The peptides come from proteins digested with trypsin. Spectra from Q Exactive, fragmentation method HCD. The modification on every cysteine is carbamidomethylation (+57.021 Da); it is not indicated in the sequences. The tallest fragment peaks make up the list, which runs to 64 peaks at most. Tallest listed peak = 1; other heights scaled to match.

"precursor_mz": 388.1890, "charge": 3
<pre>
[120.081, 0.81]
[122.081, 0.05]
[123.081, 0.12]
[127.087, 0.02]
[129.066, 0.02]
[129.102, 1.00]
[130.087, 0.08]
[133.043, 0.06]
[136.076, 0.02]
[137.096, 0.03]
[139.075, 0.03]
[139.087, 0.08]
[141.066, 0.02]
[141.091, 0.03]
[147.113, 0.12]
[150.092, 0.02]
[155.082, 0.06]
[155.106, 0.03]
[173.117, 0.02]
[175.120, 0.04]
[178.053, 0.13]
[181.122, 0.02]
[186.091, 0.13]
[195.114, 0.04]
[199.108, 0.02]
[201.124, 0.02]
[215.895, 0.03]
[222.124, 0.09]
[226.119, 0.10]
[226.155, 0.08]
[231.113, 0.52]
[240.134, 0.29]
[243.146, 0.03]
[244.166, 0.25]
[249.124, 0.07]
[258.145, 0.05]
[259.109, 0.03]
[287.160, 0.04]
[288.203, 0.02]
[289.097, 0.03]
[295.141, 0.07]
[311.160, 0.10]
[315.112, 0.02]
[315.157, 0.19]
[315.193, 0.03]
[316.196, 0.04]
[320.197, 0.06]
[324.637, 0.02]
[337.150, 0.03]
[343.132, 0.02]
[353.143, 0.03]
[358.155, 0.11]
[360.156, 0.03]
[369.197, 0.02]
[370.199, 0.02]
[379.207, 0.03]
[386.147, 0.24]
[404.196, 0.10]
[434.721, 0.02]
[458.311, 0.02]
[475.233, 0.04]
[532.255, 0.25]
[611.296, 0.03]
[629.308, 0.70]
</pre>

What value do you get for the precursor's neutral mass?
Neutral mass: 1161.545 Da; formula: (m/z − 1.00728) × 3.

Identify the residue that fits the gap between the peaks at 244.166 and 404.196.
They sit 160.030 apart, and that matches cysteine (C) with carbamidomethylation (residue mass 160.031).

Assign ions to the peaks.
147.113 → y1 +K
244.166 → y2 +P
404.196 → y3 +C
475.233 → y4 +A
532.255 → y5 +G
629.308 → y6 +P
315.157 → y6++
379.207 → y7++ +K
129.102 → y1-H2O
130.087 → y1-NH3
226.155 → y2-H2O
434.721 → y8-H2O++
259.109 → b2-H2O
249.124 → a2
226.119 → PGA internal
289.097 → GAC internal
386.147 → PGAC internal
120.081 → imm F
133.043 → imm C(cam)

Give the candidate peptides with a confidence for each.
EFEKPGACPK 99%